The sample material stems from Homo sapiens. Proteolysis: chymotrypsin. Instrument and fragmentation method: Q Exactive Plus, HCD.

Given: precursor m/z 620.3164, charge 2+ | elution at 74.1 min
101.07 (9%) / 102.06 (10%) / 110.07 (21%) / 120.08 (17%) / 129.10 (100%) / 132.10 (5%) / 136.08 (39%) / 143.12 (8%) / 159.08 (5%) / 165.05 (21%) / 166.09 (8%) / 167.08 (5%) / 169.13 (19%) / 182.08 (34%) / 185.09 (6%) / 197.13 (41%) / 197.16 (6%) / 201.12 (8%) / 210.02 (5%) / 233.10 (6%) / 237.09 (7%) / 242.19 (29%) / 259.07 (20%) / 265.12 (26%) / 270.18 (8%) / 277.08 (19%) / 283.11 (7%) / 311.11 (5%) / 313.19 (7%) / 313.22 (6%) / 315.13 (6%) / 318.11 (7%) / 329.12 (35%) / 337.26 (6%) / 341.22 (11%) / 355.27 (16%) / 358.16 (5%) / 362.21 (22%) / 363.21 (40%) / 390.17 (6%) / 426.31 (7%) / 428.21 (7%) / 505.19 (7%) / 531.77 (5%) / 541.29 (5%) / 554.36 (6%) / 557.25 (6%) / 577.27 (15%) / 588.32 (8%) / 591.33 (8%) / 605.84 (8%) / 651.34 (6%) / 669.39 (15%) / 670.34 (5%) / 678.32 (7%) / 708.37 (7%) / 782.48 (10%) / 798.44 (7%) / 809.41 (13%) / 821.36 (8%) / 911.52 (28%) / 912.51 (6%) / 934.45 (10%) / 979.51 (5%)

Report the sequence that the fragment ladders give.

The uncharged mass of the precursor at m/z 620.3164 (2+) is 1238.618 Da.

Reading from the N-terminal end, the b series starts at a proton (1.007):
b2 242.19: +241.18 = maybe K + L/I; order not shown
b3 355.27: +113.08 = L/I
b4 426.31: +71.04 = A
b5 554.36: +128.05 = Q
b6 669.39: +115.03 = D
b7 782.48: +113.09 = L/I
b8 911.52: +129.04 = E
The last b ion falls 310.09 short of MH+ minus water, which corresponds to maybe M(+15.99) + Y; order not shown

What the steps support is (241.18 Da)LAQDLE(310.09 Da); they leave the rest open. L is written for L/I.

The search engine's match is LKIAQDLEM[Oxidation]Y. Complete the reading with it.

LK weighs 241.179, for the gap of 241.18.
M[Oxidation]Y weighs 310.099, for the gap of 310.09.
Its calculated mass is 1238.622 Da, and the precursor gives 1238.618.

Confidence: 0.99
Identified fragments: y1 at 182.08, y2 at 329.12, b2 at 242.19, b3 at 355.27, b4 at 426.31, b5 at 554.36, b6 at 669.39, b7 at 782.48, b8 at 911.52, y2-64 at 265.12, y2-18 at 311.11, y8-64 at 934.45, b3-18 at 337.26, prec-64^2+ at 588.32, int IAQ at 313.19, int KIA at 313.22, int AQD at 315.13, int DLE at 358.16, int LEM[Oxidation] at 390.17, int DLEM[Oxidation] at 505.19, imm Q at 101.07, imm E at 102.06, imm Y at 136.08